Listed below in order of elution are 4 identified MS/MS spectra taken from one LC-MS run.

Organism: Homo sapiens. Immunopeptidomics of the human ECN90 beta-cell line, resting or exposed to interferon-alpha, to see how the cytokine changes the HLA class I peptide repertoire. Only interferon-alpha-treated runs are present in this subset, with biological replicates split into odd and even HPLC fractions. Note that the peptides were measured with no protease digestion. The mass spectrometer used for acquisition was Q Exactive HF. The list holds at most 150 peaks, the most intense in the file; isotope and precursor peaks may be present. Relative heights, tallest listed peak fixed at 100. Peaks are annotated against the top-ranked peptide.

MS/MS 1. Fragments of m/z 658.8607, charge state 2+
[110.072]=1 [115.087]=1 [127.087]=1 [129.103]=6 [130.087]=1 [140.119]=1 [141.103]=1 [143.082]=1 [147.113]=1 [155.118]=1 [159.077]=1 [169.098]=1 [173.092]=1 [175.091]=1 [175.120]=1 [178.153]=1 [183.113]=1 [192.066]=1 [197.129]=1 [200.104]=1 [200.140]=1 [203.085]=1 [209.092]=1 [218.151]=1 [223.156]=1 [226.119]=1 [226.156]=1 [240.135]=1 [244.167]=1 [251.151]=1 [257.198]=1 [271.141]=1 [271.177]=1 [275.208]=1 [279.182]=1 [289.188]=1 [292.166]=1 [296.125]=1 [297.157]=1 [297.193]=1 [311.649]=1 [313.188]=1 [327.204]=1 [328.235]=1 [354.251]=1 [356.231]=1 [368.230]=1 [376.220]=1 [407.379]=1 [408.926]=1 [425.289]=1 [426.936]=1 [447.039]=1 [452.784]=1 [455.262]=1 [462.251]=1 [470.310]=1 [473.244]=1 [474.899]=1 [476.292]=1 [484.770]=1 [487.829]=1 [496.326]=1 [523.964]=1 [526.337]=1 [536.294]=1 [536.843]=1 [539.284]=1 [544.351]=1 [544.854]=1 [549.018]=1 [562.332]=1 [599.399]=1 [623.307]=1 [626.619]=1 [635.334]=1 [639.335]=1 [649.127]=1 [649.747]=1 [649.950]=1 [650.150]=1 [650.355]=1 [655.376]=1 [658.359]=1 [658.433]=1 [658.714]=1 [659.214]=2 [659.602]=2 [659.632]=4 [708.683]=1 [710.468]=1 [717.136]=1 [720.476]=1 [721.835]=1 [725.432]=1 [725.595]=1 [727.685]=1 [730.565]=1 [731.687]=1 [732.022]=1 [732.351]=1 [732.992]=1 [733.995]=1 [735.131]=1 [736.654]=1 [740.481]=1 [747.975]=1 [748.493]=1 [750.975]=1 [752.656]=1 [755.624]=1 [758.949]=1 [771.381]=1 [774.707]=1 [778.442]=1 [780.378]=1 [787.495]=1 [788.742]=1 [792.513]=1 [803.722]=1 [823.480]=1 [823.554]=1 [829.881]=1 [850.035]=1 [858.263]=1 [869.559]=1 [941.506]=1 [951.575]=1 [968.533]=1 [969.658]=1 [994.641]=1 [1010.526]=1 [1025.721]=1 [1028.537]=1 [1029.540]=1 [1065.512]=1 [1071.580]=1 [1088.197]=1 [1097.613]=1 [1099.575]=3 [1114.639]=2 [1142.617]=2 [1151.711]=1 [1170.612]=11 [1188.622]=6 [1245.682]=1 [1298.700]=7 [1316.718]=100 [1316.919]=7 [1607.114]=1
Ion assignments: 147.11 is y(1); 218.15 is y(2); 289.19 is y(3); 376.22 is y(4); 539.28 is y(5); 823.48 is y(7); 951.58 is y(8); 476.29 is y(8) 2+; 1114.64 is y(9); 1245.68 is y(10); 203.09 is b(2); 650.36 is b(5); 778.44 is b(6); 941.51 is b(7); 1028.54 is b(8); 1099.58 is b(9); 1170.61 is b(10); 129.10 is y(1)-H2O; 130.09 is y(1)-NH3; 200.14 is y(2)-H2O; 271.18 is y(3)-H2O; 1097.61 is y(9)-NH3; 462.25 is b(7)-H2O 2+; 1010.53 is b(8)-H2O; 175.09 is a(2); 1071.58 is a(9); 1142.62 is a(10); 1316.72 is prec; 1029.54 is b(8) M+1
ID: AMYKRKYSAAK
Estimated confidence: fairly confident
Mods: none; Molecular formula: C59H97N17O15S; Backbone bonds with an ion: 10 of 10; Protein: Large ribosomal subunit protein eL6 (RPL6, Q02878)

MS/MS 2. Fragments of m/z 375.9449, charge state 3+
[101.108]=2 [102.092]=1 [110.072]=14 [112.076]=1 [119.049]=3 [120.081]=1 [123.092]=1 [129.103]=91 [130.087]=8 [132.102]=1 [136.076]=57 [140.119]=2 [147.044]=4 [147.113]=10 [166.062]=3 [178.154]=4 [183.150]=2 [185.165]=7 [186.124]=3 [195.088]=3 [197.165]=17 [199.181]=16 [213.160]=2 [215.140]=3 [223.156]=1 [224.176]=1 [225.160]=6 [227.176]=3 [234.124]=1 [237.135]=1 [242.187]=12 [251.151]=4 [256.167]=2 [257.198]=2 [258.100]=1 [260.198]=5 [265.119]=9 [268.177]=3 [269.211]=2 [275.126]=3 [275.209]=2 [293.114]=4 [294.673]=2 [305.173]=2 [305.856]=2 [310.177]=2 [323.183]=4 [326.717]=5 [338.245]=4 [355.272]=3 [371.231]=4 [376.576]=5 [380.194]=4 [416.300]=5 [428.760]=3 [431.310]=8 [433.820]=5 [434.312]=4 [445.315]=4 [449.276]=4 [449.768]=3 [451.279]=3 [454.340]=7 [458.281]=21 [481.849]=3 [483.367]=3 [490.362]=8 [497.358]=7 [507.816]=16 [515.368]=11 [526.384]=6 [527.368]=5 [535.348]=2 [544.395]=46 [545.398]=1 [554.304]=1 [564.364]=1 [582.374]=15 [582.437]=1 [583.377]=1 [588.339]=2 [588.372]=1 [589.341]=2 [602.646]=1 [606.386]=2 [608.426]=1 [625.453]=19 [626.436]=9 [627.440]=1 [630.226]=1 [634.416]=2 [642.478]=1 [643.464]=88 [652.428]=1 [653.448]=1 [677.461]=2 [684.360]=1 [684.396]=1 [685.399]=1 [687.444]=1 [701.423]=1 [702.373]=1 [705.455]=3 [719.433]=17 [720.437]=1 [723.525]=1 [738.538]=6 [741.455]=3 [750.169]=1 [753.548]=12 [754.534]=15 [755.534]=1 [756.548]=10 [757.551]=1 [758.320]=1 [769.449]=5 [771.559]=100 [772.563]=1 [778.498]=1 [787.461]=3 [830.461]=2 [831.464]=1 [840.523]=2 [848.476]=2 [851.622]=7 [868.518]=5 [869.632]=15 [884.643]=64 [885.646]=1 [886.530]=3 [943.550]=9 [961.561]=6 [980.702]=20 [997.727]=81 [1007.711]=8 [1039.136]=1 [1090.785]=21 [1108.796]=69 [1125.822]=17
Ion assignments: 147.11 is y(1); 275.21 is y(2); 431.31 is y(3); 544.40 is y(4); 643.46 is y(5); 771.56 is y(6); 884.64 is y(7); 997.73 is y(8); 242.19 is b(2); 355.27 is b(3); 483.37 is b(4); 582.44 is b(5); 851.62 is b(7); 490.36 is b(8) 2+; 129.10 is y(1)-H2O; 130.09 is y(1)-NH3; 257.20 is y(2)-H2O; 526.38 is y(4)-H2O; 527.37 is y(4)-NH3; 626.44 is y(5)-NH3; 754.53 is y(6)-NH3; 434.31 is y(7)-NH3 2+; 980.70 is y(8)-NH3; 224.18 is b(2)-H2O; 225.16 is b(2)-NH3; 338.25 is b(3)-NH3; 481.85 is b(8)-NH3 2+; 101.11 is a(1); 1125.82 is prec; 185.17 is internal-VI-CO; 199.18 is internal-LL-CO; 213.16 is internal-VI; 227.18 is internal-LL; 454.34 is internal-LLKV; 497.36 is internal-KVIR; 545.40 is y(4) M+1; 627.44 is y(5)-NH3 M+1; 755.53 is y(6)-NH3 M+1; 772.56 is y(6) M+1; 885.65 is y(7) M+1
ID: KLLKVIRKK
Estimated confidence: confident
Mods: none; Molecular formula: C53H104N16O10; Backbone bonds with an ion: 8 of 8

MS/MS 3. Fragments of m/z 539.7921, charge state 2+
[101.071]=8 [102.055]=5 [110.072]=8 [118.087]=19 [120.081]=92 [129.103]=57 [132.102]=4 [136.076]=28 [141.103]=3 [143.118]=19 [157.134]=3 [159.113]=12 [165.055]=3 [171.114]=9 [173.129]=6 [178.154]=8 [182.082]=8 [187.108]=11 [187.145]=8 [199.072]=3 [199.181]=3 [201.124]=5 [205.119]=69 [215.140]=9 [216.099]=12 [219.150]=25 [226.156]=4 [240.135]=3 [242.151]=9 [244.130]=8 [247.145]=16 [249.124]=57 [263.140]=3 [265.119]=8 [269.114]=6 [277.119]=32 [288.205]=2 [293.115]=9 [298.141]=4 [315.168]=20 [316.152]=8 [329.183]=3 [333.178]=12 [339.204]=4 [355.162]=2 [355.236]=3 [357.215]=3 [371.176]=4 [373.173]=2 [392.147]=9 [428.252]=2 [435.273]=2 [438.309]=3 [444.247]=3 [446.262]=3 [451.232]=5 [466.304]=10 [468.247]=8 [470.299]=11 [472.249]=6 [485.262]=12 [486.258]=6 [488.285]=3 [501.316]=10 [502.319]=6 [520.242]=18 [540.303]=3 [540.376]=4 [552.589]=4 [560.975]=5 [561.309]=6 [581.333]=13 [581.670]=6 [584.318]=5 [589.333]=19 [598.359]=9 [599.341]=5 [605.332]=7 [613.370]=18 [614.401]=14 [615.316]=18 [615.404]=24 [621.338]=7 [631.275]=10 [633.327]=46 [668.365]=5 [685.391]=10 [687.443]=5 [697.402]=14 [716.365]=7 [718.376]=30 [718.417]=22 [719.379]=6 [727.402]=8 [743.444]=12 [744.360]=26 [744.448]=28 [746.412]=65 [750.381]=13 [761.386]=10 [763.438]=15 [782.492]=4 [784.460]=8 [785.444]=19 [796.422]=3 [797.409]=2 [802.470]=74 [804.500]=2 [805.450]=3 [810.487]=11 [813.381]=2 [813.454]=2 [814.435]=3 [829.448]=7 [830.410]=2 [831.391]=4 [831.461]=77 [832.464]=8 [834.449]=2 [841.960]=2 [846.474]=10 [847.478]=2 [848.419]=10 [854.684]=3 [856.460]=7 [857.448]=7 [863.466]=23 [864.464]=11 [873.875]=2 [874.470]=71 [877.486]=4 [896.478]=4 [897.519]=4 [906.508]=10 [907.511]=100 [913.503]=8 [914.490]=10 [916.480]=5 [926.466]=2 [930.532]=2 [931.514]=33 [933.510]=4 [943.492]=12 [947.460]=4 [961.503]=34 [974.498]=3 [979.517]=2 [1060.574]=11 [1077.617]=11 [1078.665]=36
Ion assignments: 118.09 is y(1); 205.12 is y(2); 333.18 is y(3); 446.26 is y(4); 687.44 is y(6); 802.47 is y(7); 931.51 is y(8); 277.12 is b(2); 392.15 is b(3); 520.24 is b(4); 633.33 is b(5); 746.41 is b(6); 874.47 is b(7); 961.50 is b(8); 187.11 is y(2)-H2O; 315.17 is y(3)-H2O; 316.15 is y(3)-NH3; 428.25 is y(4)-H2O; 784.46 is y(7)-H2O; 785.44 is y(7)-NH3; 913.50 is y(8)-H2O; 914.49 is y(8)-NH3; 615.32 is b(5)-H2O; 856.46 is b(7)-H2O; 857.45 is b(7)-NH3; 943.49 is b(8)-H2O; 472.25 is b(8)-H2O 2+; 249.12 is a(2); 605.33 is a(5); 718.42 is a(6); 846.47 is a(7); 933.51 is a(8); 216.10 is internal-QS; 242.15 is internal-IQ; 244.13 is internal-DK; 329.18 is internal-IQS; 355.16 is internal-EDK-H2O; 355.24 is internal-LIQ; 357.22 is internal-DKL; 373.17 is internal-EDK; 470.30 is internal-DKLI; 486.26 is internal-EDKL; 101.07 is imm Q; 102.06 is imm E; 120.08 is imm F; 847.48 is a(7) M+1
ID: FEDKLIQSV
Estimated confidence: confident
Mods: none; Molecular formula: C49H79N11O16; Backbone bonds with an ion: 8 of 8; Protein: NAD(+) hydrolase SARM1 (SARM1, Q6SZW1)

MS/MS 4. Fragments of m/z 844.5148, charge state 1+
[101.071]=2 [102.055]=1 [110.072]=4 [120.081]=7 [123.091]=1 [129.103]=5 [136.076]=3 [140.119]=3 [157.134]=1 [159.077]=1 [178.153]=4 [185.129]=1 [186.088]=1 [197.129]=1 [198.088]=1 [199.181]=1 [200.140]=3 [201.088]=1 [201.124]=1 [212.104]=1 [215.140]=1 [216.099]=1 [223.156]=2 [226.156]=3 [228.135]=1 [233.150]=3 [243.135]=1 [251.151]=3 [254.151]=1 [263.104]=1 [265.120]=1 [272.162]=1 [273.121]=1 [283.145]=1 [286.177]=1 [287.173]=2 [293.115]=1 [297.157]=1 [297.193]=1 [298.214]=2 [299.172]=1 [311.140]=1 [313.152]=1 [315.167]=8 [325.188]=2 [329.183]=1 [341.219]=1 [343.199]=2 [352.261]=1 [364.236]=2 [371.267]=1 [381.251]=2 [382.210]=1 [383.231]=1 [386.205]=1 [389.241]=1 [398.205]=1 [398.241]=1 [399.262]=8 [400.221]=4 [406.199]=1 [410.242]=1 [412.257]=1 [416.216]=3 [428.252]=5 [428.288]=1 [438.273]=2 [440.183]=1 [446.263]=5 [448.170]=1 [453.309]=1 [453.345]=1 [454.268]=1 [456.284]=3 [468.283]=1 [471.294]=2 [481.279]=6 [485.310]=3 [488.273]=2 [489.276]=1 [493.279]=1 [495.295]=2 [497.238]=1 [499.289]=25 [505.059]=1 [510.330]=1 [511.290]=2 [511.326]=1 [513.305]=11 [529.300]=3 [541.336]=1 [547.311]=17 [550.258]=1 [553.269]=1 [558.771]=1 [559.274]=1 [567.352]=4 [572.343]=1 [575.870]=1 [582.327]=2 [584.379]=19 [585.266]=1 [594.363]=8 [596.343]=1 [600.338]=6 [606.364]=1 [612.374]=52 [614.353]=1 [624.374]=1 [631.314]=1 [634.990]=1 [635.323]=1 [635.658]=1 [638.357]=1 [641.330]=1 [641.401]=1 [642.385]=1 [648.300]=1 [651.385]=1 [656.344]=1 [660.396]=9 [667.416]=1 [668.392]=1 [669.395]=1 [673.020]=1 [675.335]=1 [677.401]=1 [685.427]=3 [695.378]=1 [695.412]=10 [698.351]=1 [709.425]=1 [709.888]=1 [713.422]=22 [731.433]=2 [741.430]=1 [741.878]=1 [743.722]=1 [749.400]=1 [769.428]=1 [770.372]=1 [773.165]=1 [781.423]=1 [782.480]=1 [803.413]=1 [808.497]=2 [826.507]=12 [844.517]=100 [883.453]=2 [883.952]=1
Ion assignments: 233.15 is y(2); 389.24 is y(4); 446.26 is y(5); 547.31 is y(6); 660.40 is y(7); 731.43 is y(8); 185.13 is b(2); 298.21 is b(3); 399.26 is b(4); 456.28 is b(5); 513.31 is b(6); 612.37 is b(7); 713.42 is b(8); 215.14 is y(2)-H2O; 428.25 is y(5)-H2O; 529.30 is y(6)-H2O; 642.39 is y(7)-H2O; 381.25 is b(4)-H2O; 438.27 is b(5)-H2O; 495.30 is b(6)-H2O; 594.36 is b(7)-H2O; 695.41 is b(8)-H2O; 157.13 is a(2); 371.27 is a(4); 428.29 is a(5); 485.31 is a(6); 584.38 is a(7); 685.43 is a(8); 826.51 is prec-H2O; 844.52 is prec; 159.08 is internal-TG; 198.09 is internal-TGG-H2O; 201.12 is internal-VT; 216.10 is internal-TGG; 254.15 is internal-ITG-H2O; 272.16 is internal-ITG; 286.18 is internal-AIT; 315.17 is internal-TGGV; 329.18 is internal-ITGG; 343.20 is internal-AITG
ID: LAITGGVTL
Estimated confidence: confident
Mods: none; Molecular formula: C38H69N9O12; Backbone bonds with an ion: 8 of 8; Protein: E3 ubiquitin-protein ligase RNF19B (RNF19B, Q6ZMZ0)